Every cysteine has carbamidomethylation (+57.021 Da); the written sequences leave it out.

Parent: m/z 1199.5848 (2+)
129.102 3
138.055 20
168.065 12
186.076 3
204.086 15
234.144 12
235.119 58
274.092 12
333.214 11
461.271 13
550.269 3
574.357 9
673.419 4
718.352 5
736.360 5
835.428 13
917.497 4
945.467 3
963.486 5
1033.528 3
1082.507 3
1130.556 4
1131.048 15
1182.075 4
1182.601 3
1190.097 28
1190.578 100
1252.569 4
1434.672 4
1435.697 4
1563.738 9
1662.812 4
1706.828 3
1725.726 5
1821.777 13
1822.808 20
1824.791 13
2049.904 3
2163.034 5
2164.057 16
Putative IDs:
* HPSVESVVQCEIDEDVIQVSK selected as M+1: probable, 90%
PTMs: only the fixed ones
Elemental formula: C101H165N27O38S
Monoisotopic mass: 2396.1530 Da
Intensity explained: 69%
Bond coverage: 13 of 20
Source protein: Spermidine synthase (SRM, P19623)
Precursor neutral mass: 2397.155 Da (M+1 peak)
Order not shown by the fragments: S3-E5, S6-V7, C10-E11, I12-D13, E14-D15, S20-K21
Interpreted peaks: 129.102 (y1-H2O+); 234.144 (y2+); 235.119 (b2+); 333.214 (y3+); 461.271 (y4+); 550.269 (b5+); 574.357 (y5+); 673.419 (y6+); 718.352 (b7-H2O+); 736.360 (b7+); 835.428 (b8+); 917.497 (y8+); 945.467 (b9-H2O+); 963.486 (b9+); 1082.507 (b19++); 1130.556 (y20++); 1131.048 (y20++ 13C); 1190.097 (precursor-H2O++); 1190.578 (precursor-NH3++); 1252.569 (b11+); 1434.672 (y12+); 2163.034 (y19+); 2164.057 (b19+)

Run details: Derived from Homo sapiens. Conditions of this sample: fraction: 01. The proteins had been digested by trypsin. The experiment used HCD for fragmentation.